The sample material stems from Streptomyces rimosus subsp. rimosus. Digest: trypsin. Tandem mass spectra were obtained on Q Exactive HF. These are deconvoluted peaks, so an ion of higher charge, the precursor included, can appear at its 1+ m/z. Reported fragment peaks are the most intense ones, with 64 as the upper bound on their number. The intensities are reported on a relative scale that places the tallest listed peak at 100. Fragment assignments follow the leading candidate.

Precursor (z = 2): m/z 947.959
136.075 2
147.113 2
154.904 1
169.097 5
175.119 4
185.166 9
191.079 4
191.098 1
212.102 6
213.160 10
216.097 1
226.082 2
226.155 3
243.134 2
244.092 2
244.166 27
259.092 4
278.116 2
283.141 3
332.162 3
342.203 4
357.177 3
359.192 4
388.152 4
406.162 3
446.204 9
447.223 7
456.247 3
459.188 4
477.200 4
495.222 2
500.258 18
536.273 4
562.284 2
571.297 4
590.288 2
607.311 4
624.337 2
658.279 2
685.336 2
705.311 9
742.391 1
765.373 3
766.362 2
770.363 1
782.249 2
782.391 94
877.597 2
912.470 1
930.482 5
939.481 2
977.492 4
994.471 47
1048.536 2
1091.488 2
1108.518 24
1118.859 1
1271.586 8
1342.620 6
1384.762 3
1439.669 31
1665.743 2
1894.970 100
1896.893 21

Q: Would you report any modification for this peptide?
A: No modification to report.

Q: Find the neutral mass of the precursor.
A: Mass (neutral) 1893.903 Da, computed as (m/z − 1.00728) × 2.

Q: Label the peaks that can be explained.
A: y1+ at 175.119, y4+ at 500.258, y5+ at 571.297, y6+ at 685.336, y7+ at 782.391, y9+ at 994.471, y10+ at 1108.518, y11+ at 1271.586, y12+ at 1342.620, y13+ at 1439.669, b2+ at 213.160, b3+ at 342.203, b4+ at 456.247, b6+ at 624.337, y7-NH3+ at 765.373, y10-NH3+ at 1091.488, y15-NH3+ at 1665.743, b5-NH3+ at 536.273, b6-NH3+ at 607.311, b7-NH3+ at 770.363, a2+ at 185.166, internal PA at 169.097, internal NP at 212.102, internal EN-CO at 216.097, internal EN-H2O at 226.082, internal LE at 243.134, internal EN at 244.092, internal YN at 278.116, internal NPA at 283.141, internal PAY at 332.162, internal LEN at 357.177, internal NPAY at 446.204, internal PDPNA at 495.222, Imm-Y at 136.075

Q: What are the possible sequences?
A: VLENPAYNPDPNAPNNR, secure

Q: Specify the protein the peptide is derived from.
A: Cytolethal distending toxin subunit B (cdtB, A0ABY3YS52), residues 148 to 164.

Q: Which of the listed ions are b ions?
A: b2, b3, b4 and b6.

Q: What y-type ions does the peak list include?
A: y1, y4, y5, y6, y7, y9, y10, y11, y12 and y13.

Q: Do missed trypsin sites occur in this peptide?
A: No missed sites.